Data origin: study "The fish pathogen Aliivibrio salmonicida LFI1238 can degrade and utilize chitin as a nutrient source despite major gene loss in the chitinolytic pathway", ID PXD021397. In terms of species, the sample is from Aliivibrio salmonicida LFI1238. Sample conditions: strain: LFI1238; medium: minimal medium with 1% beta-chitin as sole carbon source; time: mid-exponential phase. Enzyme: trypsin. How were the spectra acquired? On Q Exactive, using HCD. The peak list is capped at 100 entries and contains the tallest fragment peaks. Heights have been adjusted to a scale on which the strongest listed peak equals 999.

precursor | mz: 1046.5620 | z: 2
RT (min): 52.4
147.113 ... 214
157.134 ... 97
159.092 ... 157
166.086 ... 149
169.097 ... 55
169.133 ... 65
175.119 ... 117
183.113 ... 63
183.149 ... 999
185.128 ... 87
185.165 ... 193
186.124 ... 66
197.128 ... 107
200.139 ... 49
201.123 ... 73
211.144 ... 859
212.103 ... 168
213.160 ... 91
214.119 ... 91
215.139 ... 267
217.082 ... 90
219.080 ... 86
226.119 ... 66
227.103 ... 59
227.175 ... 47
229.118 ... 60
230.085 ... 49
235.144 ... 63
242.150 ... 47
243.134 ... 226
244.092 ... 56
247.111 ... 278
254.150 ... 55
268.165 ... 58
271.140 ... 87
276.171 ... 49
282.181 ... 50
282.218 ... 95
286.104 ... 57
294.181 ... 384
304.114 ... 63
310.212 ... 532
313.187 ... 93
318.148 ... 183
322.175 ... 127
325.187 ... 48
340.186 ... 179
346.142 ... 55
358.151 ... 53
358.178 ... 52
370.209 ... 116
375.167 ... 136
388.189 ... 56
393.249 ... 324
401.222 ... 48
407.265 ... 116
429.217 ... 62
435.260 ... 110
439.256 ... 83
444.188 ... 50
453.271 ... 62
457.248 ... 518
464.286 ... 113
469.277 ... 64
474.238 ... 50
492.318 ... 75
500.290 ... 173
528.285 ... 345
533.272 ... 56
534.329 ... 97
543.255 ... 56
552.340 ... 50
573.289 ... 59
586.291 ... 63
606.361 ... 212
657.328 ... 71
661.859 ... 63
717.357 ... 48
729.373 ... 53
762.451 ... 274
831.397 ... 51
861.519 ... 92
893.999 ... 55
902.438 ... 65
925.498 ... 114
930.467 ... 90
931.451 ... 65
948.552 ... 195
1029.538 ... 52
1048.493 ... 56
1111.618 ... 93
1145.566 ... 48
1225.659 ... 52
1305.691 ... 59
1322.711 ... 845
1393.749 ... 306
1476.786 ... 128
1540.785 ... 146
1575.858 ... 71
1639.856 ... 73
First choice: EIPIVM(ox)APNYSVGVNVVFK - 99%
Molecular formula: C97H154N22O27S
Theoretical neutral mass: 2091.1074 Da
Bond coverage: 16 of 18
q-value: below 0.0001
Source protein: 4-hydroxy-tetrahydrodipicolinate reductase (dapB, B6ENC8)
Position in protein: 116-134
Species: Aliivibrio salmonicida
Observed mass: 2091.109 Da
Order not shown by the fragments: E1-I2, G13-V14
Assignments:
147.11: y1
215.14: a2
243.13: b2
271.14: int(GVN)
276.17: y2-18
294.18: y2
310.21: int(PIV)
313.19: int(VNV)
318.15: int(VM(ox)A)
322.18: b3-18
340.19: b3
370.21: int(VGVN)
375.17: int(PNY)
393.25: y3
435.26: b4-18
453.27: b4
457.25: int(PIVM(ox))
492.32: y4
528.29: int(PIVM(ox)A)
534.33: b5-18
552.34: b5
606.36: y5
661.86: y12^2
762.45: y7
861.52: y8
925.50: y17^2
948.55: y9
1111.62: y10
1225.66: y11
1305.69: y12-17
1322.71: y12
1393.75: y13
1476.79: y14-64
1540.79: y14
1575.86: y15-64
1639.86: y15